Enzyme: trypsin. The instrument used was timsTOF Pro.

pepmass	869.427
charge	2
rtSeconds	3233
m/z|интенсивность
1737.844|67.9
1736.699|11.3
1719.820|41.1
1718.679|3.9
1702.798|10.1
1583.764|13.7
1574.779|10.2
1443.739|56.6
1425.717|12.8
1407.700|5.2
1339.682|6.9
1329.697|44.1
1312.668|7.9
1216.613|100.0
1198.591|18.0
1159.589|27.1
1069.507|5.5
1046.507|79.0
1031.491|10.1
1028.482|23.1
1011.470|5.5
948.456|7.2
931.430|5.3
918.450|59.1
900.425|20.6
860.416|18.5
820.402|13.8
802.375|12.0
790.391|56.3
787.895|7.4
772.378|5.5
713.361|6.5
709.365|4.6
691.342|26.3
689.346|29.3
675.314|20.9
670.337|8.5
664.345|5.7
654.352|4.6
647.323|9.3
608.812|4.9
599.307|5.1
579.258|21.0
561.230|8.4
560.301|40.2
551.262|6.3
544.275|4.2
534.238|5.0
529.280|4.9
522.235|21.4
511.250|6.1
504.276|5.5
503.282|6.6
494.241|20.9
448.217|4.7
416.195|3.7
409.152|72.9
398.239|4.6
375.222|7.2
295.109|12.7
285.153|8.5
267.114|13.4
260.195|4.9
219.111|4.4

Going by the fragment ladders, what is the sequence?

The precursor is at m/z 869.427, its charge is 2+, and its neutral mass is 1736.839 Da.

y series from the C-terminal end, starting value H2O + H+ (19.018):
y2 260.195: +241.177 = perhaps K + L/I (order unknown)
y3 375.222: +115.027 = D
y4 503.282: +128.060 = Q
y5 560.301: +57.019 = G
y6 689.346: +129.045 = E
y7 790.391: +101.045 = T
y8 918.450: +128.059 = Q
y9 1046.507: +128.057 = Q
y10 1159.589: +113.082 = L/I
y11 1216.613: +57.024 = G
y12 1329.697: +113.084 = L/I
y13 1443.739: +114.042 = N
y14 1574.779: +131.040 = M
Difference between MH+ and the last y ion: 163.07 = Y

With a proton (1.007) as the starting point, the b ladder from the N-terminus reads:
b2 295.109: +294.102 = perhaps F + M(+15.99), or M + Y (order unknown)
b3 409.152: +114.043 = N
b4 522.235: +113.083 = L/I
b5 579.258: +57.023 = G
b7 820.402: +241.144 = perhaps L/I + Q (order unknown)
b8 948.456: +128.054 = Q

Combined: YMNLGLQQTEGQD<gap 241.177>. These steps give only the mass of each gap. Any L could be I.

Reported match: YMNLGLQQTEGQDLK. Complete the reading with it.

LK weighs 241.179, for the gap of 241.177.
Its calculated mass is 1736.840 Da, and the precursor gives 1736.839.

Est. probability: 0.99
Peak labels: 260.195 -> y2, 267.114 -> a2, 285.153 -> internal-NLG, 295.109 -> b2, 375.222 -> y3, 398.239 -> internal-NLGL, 409.152 -> b3, 416.195 -> internal-MNLG, 494.241 -> a4, 503.282 -> y4, 522.235 -> b4, 551.262 -> a5, 560.301 -> y5, 579.258 -> b5, 608.812 -> y11++, 675.314 -> b6-NH3, 689.346 -> y6, 713.361 -> y13-H2O++, 772.378 -> y7-H2O, 787.895 -> y14++, 790.391 -> y7, 820.402 -> b7, 860.416 -> prec-H2O++, 918.450 -> y8, 931.430 -> b8-NH3, 948.456 -> b8, 1031.491 -> b9-H2O, 1046.507 -> y9, 1159.589 -> y10, 1198.591 -> y11-H2O, 1216.613 -> y11, 1312.668 -> y12-NH3, 1329.697 -> y12, 1425.717 -> y13-H2O, 1443.739 -> y13, 1574.779 -> y14, 1737.844 -> prec